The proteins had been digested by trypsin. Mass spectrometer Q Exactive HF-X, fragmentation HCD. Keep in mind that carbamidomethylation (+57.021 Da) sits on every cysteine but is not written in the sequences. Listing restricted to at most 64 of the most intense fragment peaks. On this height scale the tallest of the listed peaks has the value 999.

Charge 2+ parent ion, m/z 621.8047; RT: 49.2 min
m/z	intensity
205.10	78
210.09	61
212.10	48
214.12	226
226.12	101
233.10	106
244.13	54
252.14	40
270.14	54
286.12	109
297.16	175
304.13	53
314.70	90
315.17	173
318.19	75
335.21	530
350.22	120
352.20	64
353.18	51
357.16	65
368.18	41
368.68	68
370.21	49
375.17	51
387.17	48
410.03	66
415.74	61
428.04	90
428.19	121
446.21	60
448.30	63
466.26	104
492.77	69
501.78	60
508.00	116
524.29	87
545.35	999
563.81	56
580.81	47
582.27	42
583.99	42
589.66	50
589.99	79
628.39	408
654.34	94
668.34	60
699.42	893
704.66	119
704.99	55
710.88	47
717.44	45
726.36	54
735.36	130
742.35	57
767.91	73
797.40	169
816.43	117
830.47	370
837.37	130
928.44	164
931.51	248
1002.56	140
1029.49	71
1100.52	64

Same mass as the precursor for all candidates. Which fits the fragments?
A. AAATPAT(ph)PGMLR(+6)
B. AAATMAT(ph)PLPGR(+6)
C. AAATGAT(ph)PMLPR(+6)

AAATMAT(ph)PLPGR(+6) (B). Per candidate, the matched b and y ions number 5 for A, 11 for B and 5 for C.

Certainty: secure, 99%
Ion assignments: 205.10 -> TM-28 internal, 214.12 -> b3, 226.12 -> AAT-18 internal, 233.10 -> TM internal, 244.13 -> AAT internal, 286.12 -> ATM-18 internal, 297.16 -> b4-18, 304.13 -> ATM internal, 314.70 -> y6-98^2+, 315.17 -> b4, 318.19 -> y3-17, 335.21 -> y3, 350.22 -> y7-98^2+, 375.17 -> AATM internal, 415.74 -> y8-98^2+, 428.19 -> b5-18, 446.21 -> b5, 448.30 -> y4, 466.26 -> y9-98^2+, 501.78 -> y10-98^2+, 545.35 -> y5, 628.39 -> y6-98, 699.42 -> y7-98, 726.36 -> y6, 797.40 -> y7, 830.47 -> y8-98, 928.44 -> y8, 931.51 -> y9-98, 1002.56 -> y10-98, 1029.49 -> y9, 1100.52 -> y10